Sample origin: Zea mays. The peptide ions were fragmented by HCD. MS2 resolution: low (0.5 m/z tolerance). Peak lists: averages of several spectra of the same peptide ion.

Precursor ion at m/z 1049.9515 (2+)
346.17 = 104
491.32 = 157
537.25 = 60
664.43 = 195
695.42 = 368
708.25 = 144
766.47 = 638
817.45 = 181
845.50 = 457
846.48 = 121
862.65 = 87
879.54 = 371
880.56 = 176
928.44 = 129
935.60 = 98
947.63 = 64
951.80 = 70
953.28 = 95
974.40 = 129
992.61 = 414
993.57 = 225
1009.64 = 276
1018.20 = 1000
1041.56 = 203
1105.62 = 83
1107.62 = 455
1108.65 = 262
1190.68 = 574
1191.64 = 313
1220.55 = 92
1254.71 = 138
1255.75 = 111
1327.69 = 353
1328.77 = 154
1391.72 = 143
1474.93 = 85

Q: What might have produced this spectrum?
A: DDDTNFHM(ox)DLIAGFANMR
Match probability: 99%

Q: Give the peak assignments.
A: 346.17 [b3]; 491.32 [y4]; 695.42 [y6]; 708.25 [b6]; 766.47 [y7]; 817.45 [a7]; 845.50 [b7]; 846.48 [b7 isotope]; 879.54 [y8]; 880.56 [y8 isotope]; 974.40 [b8-H2O]; 992.61 [y9]; 993.57 [y9 isotope]; 1107.62 [y10]; 1108.65 [y10 isotope]; 1220.55 [b10]; 1254.71 [y11]; 1255.75 [y11 isotope]; 1391.72 [y12]

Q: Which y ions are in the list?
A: y4, y6, y7, y8, y9, y10, y11 and y12.

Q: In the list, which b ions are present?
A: b3, b6, b7 and b10.